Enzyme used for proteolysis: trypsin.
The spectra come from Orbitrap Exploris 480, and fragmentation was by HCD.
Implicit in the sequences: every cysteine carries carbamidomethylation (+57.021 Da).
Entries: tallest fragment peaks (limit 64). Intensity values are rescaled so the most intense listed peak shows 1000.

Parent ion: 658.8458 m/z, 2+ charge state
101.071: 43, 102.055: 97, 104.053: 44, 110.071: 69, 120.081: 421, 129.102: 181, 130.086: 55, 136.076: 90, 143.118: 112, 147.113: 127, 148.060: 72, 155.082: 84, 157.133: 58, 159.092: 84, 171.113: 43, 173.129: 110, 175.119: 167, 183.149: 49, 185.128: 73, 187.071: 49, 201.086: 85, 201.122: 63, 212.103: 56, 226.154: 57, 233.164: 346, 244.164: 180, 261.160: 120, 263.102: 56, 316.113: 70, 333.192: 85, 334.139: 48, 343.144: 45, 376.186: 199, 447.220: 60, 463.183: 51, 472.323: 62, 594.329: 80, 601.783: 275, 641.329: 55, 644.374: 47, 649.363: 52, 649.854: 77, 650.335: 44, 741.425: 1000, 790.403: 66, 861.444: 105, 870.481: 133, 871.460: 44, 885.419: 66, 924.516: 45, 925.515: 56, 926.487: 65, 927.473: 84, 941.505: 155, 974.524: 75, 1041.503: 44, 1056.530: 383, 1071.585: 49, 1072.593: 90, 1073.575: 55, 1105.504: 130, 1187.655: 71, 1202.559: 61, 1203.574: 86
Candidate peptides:
#1 LFDAEPGDAILR [confident]
Modifications: none
Intensity explained: 52%
Observed mass: 1315.677 Da
Residues whose order the peaks leave open: L1-F2, G7-D8, A9-L11
Interpreted peaks:
101.071: 43 (unknown), 102.055: 97 (E immonium), 104.053: 44 (unknown), 110.071: 69 (unknown), 120.081: 421 (F immonium), 129.102: 181 (unknown), 130.086: 55 (unknown), 136.076: 90 (unknown), 143.118: 112 (unknown), 147.113: 127 (unknown), 148.060: 72 (unknown), 155.082: 84 (internal-PG), 157.133: 58 (internal-AI-CO), 159.092: 84 (unknown), 171.113: 43 (unknown), 173.129: 110 (unknown), 175.119: 167 (y1), 183.149: 49 (unknown), 185.128: 73 (internal-AI), 187.071: 49 (internal-DA), 201.086: 85 (internal-AE), 201.122: 63 (unknown), 212.103: 56 (unknown), 226.154: 57 (unknown), 233.164: 346 (a2), 244.164: 180 (unknown), 261.160: 120 (b2), 263.102: 56 (internal-FD), 316.113: 70 (internal-DAE), 333.192: 85 (unknown), 334.139: 48 (internal-FDA), 343.144: 45 (unknown), 376.186: 199 (b3), 447.220: 60 (b4), 463.183: 51 (internal-FDAE), 472.323: 62 (y4), 594.329: 80 (unknown), 601.783: 275 (unknown), 641.329: 55 (unknown), 644.374: 47 (y6), 649.363: 52 (unknown), 649.854: 77 (unknown), 650.335: 44 (precursor-NH3^2), 741.425: 1000 (y7), 790.403: 66 (unknown), 861.444: 105 (unknown), 870.481: 133 (unknown), 871.460: 44 (unknown), 885.419: 66 (unknown), 924.516: 45 (unknown), 925.515: 56 (unknown), 926.487: 65 (unknown), 927.473: 84 (unknown), 941.505: 155 (y9), 974.524: 75 (unknown), 1041.503: 44 (unknown), 1056.530: 383 (y10), 1071.585: 49 (unknown), 1072.593: 90 (unknown), 1073.575: 55 (unknown), 1105.504: 130 (unknown), 1187.655: 71 (unknown), 1202.559: 61 (unknown), 1203.574: 86 (unknown)